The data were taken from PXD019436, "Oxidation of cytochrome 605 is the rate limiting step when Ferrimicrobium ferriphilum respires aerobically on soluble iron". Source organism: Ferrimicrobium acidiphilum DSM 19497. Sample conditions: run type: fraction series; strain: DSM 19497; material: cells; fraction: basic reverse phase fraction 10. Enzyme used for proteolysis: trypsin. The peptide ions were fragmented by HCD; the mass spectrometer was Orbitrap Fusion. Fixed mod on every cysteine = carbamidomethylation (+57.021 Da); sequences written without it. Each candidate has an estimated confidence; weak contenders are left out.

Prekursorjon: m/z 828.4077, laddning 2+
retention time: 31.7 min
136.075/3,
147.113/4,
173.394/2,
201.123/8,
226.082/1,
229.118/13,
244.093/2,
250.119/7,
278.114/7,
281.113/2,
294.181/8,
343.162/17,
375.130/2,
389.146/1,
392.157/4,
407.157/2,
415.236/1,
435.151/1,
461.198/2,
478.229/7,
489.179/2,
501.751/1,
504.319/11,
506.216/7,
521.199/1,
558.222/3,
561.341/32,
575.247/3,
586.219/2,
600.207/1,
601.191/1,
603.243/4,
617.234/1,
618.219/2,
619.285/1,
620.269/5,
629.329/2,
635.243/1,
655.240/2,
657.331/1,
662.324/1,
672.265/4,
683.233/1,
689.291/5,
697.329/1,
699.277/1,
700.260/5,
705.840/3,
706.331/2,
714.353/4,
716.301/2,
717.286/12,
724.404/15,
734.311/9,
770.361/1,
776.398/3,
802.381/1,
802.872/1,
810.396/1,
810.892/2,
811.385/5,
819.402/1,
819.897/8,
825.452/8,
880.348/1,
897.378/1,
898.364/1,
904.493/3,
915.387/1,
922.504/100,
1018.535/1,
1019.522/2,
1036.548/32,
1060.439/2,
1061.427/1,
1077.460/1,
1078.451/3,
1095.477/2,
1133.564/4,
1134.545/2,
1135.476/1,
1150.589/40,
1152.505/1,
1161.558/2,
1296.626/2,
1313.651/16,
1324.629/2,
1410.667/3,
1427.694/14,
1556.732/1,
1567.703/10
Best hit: VENYNNPTYGPLFK (confidence 0.99)
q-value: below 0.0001
Protein: Periplasmic oligopeptide-binding protein (oppA, A0A0D8FXN5)
Protein's organism: Ferrimicrobium acidiphilum
Neutral mass: 1654.801 Da
Peptide ends: one end was not made by the enzyme
Peak annotations:
| m/z | ion |
|---|---|
| 147.11 | y1 |
| 294.18 | y2 |
| 504.32 | y4 |
| 561.34 | y5 |
| 724.40 | y6 |
| 825.45 | y7 |
| 922.50 | y8 |
| 1036.55 | y9 |
| 1150.59 | y10 |
| 1313.65 | y11 |
| 657.33 | y11^2 |
| 1427.69 | y12 |
| 714.35 | y12^2 |
| 1556.73 | y13 |
| 229.12 | b2 |
| 343.16 | b3 |
| 620.27 | b5 |
| 734.31 | b6 |
| 1095.48 | b9 |
| 1152.51 | b10 |
| 904.49 | y8-18 |
| 1018.54 | y9-18 |
| 1019.52 | y9-17 |
| 1133.56 | y10-17 |
| 1296.63 | y11-17 |
| 1410.67 | y12-17 |
| 705.84 | y12-17^2 |
| 770.36 | y13-17^2 |
| 603.24 | b5-17 |
| 716.30 | b6-18 |
| 717.29 | b6-17 |
| 915.39 | b8-17 |
| 1077.46 | b9-18 |
| 1078.45 | b9-17 |
| 1135.48 | b10-17 |
| 201.12 | a2 |
| 819.40 | precursor-18^2 |
| 819.90 | precursor-17^2 |
| 226.08 | internal EN-18 |
| 244.09 | internal EN |
| 250.12 | internal NY-28 |
| 278.11 | internal NY |
| 389.15 | internal ENY-18 |
| 392.16 | internal NYN |
| 407.16 | internal ENY |
| 415.24 | internal GPLF |
| 521.20 | internal ENYN |
| 629.33 | internal PTYGPL |
| 136.08 | imm(Y) |